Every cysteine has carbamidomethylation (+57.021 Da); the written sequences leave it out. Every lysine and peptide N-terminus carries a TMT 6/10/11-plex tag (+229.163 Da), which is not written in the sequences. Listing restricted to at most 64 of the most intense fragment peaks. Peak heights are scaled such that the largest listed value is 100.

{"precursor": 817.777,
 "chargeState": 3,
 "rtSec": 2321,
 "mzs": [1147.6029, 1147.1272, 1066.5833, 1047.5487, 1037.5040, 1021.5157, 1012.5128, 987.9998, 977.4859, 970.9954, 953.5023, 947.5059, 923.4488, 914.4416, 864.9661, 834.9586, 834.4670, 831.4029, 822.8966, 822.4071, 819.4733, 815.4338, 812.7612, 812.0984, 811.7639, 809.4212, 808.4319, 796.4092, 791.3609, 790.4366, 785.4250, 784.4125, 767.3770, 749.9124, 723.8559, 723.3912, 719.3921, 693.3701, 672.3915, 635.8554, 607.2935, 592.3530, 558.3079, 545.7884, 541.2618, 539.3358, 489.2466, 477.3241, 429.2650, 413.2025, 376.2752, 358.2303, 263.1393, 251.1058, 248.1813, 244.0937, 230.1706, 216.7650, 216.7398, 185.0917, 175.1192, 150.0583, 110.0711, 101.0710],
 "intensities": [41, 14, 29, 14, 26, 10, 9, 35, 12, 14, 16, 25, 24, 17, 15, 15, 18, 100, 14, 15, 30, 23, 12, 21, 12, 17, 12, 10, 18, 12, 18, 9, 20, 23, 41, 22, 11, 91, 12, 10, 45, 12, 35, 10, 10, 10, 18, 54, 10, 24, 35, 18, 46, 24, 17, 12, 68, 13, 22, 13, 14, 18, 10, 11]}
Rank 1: QAEPEKEDIMVMDTK
Posterior probability: 99%
Other candidates: none found
Modified residues: only the fixed ones; Elemental formula: C97[13C]12H182N21[15N]3O34S2; Theoretical neutral mass: 2450.3005 Da; Intensity explained: 44%; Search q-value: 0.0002; Protein: Inositol 1,4,5-trisphosphate-gated calcium channel ITPR1 (Itpr1, P29994); Taxon: Rattus norvegicus; Order taken from the database: P4-E5, K6-E7
Peak assignments: 376.2752 -> y1+ +K; 477.3241 -> y2+ +T; 592.3530 -> y3+ +D; 723.3912 -> y4+ +M; 953.5023 -> y6+ +MV; 1066.5833 -> y7+ +I; 834.4670 -> y10++ +KED; 947.5059 -> y12++ +PE; 1047.5487 -> y14++ +AE; 358.2303 -> b1+ +Q; 429.2650 -> b2+ +A; 558.3079 -> b3+ +E; 784.4125 -> b5+ +PE; 635.8554 -> b7++ +KE; 693.3701 -> b8++ +D; 749.9124 -> b9++ +I; 815.4338 -> b10++ +M; 864.9661 -> b11++ +V; 987.9998 -> b13++ +MD; 767.3770 -> b5-NH3+; 811.7639 -> precursor-H2O+++; 812.0984 -> precursor-NH3+++; 101.0710 -> Q immonium; 230.1706 -> whole tag

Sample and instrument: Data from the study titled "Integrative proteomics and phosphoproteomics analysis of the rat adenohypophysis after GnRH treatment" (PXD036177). The analysed material came from Rattus norvegicus. Sample details: material: adenohypophysis; multiplexed conditions: negative control and GnRH (gonadorelin) treated. Digest: trypsin. Recorded with HCD fragmentation (instrument: Q Exactive HF).